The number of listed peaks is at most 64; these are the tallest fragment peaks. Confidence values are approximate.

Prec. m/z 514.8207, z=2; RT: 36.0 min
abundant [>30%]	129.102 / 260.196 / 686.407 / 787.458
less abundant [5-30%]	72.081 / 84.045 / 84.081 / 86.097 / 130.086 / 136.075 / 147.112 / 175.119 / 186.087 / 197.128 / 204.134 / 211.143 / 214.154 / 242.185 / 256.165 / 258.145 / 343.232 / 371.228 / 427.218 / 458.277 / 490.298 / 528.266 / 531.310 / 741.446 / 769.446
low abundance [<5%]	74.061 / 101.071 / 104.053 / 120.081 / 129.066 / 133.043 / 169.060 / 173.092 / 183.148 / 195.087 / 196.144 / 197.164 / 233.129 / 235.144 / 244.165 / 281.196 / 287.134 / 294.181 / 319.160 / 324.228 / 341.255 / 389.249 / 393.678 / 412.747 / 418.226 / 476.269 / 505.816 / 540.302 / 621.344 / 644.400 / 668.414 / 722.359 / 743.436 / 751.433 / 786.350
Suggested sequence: IKTPLTDIK
Probability correct: 0.99
Could also be: n/a
Elemental formula: C47H85N11O14
Precursor mass error: -0.9 ppm
Bond coverage: 6 of 8
Precursor neutral mass: 1027.627 Da
Residues the ladder does not order: P4-L5, T6-D7
Peak annotations:
- 74.061: imm T
- 84.081: imm K-NH3
- 86.097: imm L/I
- 129.102: y1-H2O
- 130.086: y1-NH3
- 147.112: y1
- 242.185: b2
- 260.196: y2
- 343.232: b3
- 427.218: int(PLTD)
- 458.277: y8++
- 476.269: y4
- 505.816: precursor-H2O++
- 540.302: int(PLTDI)
- 686.407: y6
- 741.446: a7
- 751.433: b7-H2O
- 769.446: b7
- 787.458: y7

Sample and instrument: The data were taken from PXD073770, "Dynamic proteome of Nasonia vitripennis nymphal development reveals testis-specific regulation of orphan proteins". The material is from Nasonia vitripennis. Proteins were digested with trypsin. Spectrometer: Q Exactive HF.